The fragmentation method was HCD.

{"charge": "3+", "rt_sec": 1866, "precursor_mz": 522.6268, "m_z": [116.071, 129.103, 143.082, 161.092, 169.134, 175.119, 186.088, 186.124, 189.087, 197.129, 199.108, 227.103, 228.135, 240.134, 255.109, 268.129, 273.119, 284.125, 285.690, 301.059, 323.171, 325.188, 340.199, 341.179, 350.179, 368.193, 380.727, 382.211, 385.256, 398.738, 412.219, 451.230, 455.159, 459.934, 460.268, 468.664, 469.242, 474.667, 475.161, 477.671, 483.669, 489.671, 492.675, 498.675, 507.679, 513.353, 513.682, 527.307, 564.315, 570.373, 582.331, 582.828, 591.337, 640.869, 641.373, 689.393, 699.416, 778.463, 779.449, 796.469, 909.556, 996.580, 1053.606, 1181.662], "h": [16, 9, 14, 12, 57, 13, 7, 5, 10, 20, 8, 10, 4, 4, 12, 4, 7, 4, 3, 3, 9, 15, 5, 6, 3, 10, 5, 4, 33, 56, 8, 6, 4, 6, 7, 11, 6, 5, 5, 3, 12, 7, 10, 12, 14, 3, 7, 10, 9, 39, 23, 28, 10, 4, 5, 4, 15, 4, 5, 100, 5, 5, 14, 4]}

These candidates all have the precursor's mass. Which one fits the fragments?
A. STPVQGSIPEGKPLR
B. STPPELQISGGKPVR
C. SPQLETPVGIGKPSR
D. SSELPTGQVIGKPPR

Candidate A.

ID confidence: 99%
Assignments: 175.119 [y1 +R] | 385.256 [y3 +PL] | 513.353 [y4 +K] | 570.373 [y5 +G] | 285.690 [y5(2+)] | 699.416 [y6 +E] | 796.469 [y7 +P] | 398.738 [y7(2+)] | 909.556 [y8 +I] | 996.580 [y9 +S] | 1053.606 [y10 +G] | 527.307 [y10(2+)] | 1181.662 [y11 +Q] | 591.337 [y11(2+)] | 640.869 [y12(2+) +V] | 689.393 [y13(2+) +P] | 459.934 [y13(3+)] | 189.087 [b2 +ST] | 778.463 [y7-H2O] | 779.449 [y7-NH3] | 582.331 [y11-H2O(2+)] | 582.828 [y11-NH3(2+)] | 268.129 [b3-H2O] | 161.092 [a2] | 169.134 [internal PV-CO] | 186.088 [internal QG] | 186.124 [internal GK] | 197.129 [internal PV] | 199.108 [internal TP] | 227.103 [internal PE] | 228.135 [internal VQ] | 255.109 [internal QGS-H2O] | 273.119 [internal QGS] | 284.125 [internal PEG] | 325.188 [internal PVQ] | 382.211 [internal PVQG] | 412.219 [internal PEGK] | 469.242 [internal PVQGS] | 460.268 [y13(3+) M+1] | 641.373 [y12(2+) M+1]